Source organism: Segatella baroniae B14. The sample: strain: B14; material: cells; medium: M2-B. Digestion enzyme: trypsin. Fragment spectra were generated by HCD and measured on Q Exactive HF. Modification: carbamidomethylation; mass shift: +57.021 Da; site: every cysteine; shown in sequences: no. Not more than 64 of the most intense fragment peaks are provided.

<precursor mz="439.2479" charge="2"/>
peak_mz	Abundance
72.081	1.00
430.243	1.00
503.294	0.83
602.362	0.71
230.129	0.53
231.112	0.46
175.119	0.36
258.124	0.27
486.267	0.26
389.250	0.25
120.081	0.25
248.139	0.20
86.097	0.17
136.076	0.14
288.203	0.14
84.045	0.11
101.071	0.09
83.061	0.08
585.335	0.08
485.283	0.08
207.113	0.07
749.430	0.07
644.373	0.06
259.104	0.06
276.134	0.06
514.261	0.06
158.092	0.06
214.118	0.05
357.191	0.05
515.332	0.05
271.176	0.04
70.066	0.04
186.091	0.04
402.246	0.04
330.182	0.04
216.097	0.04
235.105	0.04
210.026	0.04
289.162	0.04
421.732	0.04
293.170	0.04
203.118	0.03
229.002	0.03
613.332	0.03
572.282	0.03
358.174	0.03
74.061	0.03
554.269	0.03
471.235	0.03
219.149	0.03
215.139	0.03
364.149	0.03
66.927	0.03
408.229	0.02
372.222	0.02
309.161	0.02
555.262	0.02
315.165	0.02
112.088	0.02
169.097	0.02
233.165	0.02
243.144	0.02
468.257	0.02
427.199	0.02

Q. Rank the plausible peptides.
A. QFVNTLR
Probability: 99%

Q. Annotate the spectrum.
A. 72.081 (Imm-V) | 74.061 (Imm-T) | 84.045 (Imm-Q-NH3) | 86.097 (Imm-L/I) | 101.071 (a1) | 112.088 (Imm-R-NH3) | 120.081 (Imm-F) | 158.092 (y1-NH3) | 175.119 (y1) | 214.118 (int VN) | 215.139 (int TL) | 216.097 (int NT) | 243.144 (y4-H2O++) | 248.139 (a2) | 258.124 (b2-H2O) | 259.104 (b2-NH3) | 271.176 (y2-NH3) | 276.134 (b2) | 288.203 (y2) | 293.170 (y5-NH3++) | 315.165 (int VNT) | 357.191 (b3-H2O) | 358.174 (b3-NH3) | 372.222 (y3-NH3) | 389.250 (y3) | 430.243 (parent-H2O++) | 471.235 (b4-H2O) | 485.283 (y4-H2O) | 486.267 (y4-NH3) | 503.294 (y4) | 572.282 (b5-H2O) | 585.335 (y5-NH3) | 602.362 (y5) | 749.430 (y6)
Likely co-fragmented peptide: YAEIIGGR/2 at m/z 439.74, with 289.162 (y3) | 364.149 (b3) | 402.246 (y4) | 515.332 (y5) | 644.373 (y6)